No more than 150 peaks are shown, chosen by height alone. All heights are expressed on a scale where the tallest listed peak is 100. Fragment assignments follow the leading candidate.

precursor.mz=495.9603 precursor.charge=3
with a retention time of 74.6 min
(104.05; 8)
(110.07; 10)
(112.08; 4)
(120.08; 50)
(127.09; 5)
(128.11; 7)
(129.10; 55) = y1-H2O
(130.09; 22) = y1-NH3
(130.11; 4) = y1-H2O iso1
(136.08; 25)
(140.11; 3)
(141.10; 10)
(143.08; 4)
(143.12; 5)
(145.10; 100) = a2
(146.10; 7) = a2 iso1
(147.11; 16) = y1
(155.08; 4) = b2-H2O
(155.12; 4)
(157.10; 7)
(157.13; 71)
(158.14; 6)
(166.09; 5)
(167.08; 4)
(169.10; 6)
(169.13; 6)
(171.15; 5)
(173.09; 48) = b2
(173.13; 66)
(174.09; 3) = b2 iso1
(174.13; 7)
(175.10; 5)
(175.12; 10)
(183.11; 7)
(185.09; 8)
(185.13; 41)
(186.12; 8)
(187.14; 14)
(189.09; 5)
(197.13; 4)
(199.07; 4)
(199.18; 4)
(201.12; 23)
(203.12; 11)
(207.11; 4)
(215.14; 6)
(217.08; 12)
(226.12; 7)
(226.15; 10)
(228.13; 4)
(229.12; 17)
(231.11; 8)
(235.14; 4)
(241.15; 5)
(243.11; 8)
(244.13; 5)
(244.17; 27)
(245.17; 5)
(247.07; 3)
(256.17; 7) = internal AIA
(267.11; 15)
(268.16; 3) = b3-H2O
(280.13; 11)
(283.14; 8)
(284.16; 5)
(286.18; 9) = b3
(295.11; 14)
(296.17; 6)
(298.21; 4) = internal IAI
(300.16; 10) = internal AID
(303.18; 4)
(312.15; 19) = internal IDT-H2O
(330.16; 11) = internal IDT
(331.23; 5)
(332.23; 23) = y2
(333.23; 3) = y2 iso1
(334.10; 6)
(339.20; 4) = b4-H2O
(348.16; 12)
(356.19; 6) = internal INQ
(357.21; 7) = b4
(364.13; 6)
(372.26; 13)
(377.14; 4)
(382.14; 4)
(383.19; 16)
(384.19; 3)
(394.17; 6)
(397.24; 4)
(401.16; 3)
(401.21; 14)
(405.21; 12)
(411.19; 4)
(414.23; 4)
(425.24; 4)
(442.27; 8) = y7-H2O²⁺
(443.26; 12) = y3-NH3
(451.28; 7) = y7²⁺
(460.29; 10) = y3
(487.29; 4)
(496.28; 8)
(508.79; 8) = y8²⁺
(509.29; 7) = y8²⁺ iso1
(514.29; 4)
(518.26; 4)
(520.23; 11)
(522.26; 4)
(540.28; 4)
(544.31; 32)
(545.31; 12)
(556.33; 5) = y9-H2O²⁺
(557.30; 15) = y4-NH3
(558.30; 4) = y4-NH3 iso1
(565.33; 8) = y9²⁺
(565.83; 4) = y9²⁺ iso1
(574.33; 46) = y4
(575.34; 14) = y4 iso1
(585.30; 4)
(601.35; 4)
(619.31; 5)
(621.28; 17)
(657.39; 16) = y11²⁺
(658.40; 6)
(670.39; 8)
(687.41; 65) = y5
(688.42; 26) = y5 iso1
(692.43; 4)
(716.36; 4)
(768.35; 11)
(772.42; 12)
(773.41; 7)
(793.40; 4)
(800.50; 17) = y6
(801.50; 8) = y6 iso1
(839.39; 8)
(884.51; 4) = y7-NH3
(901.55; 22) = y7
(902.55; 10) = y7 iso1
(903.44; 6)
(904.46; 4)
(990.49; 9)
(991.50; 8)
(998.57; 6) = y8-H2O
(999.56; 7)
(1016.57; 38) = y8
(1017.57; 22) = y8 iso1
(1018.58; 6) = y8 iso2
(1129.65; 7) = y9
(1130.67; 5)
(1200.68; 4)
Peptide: TAIAIDTIINQK(+57.02)K
Match confidence: fairly high
Next best: -
Elemental formula: C65H116N18O21
Monoisotopic mass: 1484.8562 Da
Bonds covered: 11 of 12
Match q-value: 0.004
Measured neutral mass: 1484.859 Da

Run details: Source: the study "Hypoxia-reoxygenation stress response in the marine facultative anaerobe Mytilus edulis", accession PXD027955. The sample was taken from Mytilus edulis. Experimental condition: material: digestive gland mitochondria; extract: phosphoprotein enrichment; treatment: normoxic control. Enzyme used for proteolysis: trypsin. Analysis was carried out on Q Exactive.